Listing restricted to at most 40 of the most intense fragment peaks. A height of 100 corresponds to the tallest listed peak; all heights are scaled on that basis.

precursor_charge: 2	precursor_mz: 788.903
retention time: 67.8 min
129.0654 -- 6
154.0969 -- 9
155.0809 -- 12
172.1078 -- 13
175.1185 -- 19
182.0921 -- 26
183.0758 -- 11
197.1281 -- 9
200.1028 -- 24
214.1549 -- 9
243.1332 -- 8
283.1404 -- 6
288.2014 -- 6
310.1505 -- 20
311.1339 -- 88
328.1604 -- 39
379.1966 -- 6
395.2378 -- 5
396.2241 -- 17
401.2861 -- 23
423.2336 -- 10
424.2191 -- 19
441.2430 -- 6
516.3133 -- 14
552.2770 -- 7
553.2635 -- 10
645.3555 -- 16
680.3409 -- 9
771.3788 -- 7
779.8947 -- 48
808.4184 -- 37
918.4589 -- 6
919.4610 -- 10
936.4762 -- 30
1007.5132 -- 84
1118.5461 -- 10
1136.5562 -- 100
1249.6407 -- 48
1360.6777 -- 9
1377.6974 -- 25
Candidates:
1. QAQIEAQYEDLLR | 0.99
PTMs: none; Molecular formula: C68H109N19O24; Order not shown by the fragments: Q1-A2
Interpreted peaks:
mz,ion
1136.5562,y9
311.1339,b3-NH3
1007.5132,y8
1249.6407,y10
779.8947,precursor-H2O 2+
328.1604,b3
808.4184,y6
936.4762,y7
182.0921,b2-H2O
1377.6974,y11
200.1028,b2
401.2861,y3
310.1505,b3-H2O
424.2191,b4-NH3
175.1185,y1
645.3555,y5
516.3133,y4
172.1078,a2
183.0758,b2-NH3
423.2336,b4-H2O
1118.5461,y9-H2O
553.2635,b5-NH3
680.3409,y11-H2O 2+
1360.6777,y11-NH3
243.1332,internal IE
552.2770,b5-H2O
918.4589,y7-H2O
288.2014,y2
441.2430,b4

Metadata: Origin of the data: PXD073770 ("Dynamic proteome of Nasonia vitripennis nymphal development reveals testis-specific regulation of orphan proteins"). Biological source: Nasonia vitripennis. Protease for the digest: trypsin. Measured on Q Exactive HF.